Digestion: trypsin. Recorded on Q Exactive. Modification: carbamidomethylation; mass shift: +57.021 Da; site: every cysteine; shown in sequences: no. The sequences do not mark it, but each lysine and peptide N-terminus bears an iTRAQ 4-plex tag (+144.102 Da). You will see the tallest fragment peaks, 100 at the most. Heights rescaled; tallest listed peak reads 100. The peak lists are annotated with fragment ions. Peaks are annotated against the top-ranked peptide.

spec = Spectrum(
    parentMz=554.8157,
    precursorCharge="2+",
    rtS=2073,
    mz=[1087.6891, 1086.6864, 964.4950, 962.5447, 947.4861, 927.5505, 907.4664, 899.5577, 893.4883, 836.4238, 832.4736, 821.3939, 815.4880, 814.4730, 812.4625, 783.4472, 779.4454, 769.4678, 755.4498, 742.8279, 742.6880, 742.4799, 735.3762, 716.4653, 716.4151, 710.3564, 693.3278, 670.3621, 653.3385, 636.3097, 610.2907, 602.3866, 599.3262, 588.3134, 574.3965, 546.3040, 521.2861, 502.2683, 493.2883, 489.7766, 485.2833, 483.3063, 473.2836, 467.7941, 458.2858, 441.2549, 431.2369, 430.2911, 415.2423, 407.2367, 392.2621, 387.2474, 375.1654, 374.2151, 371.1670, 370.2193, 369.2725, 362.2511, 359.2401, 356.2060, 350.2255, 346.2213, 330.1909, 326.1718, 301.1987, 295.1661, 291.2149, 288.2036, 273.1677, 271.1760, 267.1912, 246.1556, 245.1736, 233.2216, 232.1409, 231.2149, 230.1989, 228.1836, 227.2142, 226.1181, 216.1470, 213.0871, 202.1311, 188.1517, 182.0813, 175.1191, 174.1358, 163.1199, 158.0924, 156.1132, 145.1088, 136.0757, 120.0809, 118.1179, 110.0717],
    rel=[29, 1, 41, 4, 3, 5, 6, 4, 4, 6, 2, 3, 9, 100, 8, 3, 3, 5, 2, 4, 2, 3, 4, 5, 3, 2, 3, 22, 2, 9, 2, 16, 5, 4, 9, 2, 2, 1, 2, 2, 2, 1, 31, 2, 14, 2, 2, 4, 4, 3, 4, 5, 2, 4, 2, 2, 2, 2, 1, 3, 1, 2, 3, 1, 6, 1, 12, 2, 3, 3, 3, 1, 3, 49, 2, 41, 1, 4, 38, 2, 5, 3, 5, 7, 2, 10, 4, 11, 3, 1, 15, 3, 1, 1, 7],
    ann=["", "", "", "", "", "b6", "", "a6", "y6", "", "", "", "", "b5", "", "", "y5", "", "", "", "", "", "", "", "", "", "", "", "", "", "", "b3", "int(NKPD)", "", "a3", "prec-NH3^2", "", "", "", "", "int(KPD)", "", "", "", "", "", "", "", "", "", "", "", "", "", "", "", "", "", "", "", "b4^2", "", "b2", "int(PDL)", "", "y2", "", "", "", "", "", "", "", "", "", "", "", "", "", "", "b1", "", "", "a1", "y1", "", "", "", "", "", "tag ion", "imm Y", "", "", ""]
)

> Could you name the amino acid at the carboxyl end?
Y, tyrosine.

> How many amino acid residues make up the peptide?
7 residues long.

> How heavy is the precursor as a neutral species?
Applying (m/z − 1.00728) × 2 yields 1107.617 Da.

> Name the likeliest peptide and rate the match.
ANKPDLY
Probability correct: 90%

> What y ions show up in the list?
y1, y2, y5 and y6.

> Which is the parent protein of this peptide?
5-methyltetrahydropteroyltriglutamate--homocysteine methyltransferase (metE, Q5F863), residues 336 to 342.

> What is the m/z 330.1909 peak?
m/z 330.1909 is b2: the first 2 residues (AN), charge 1+.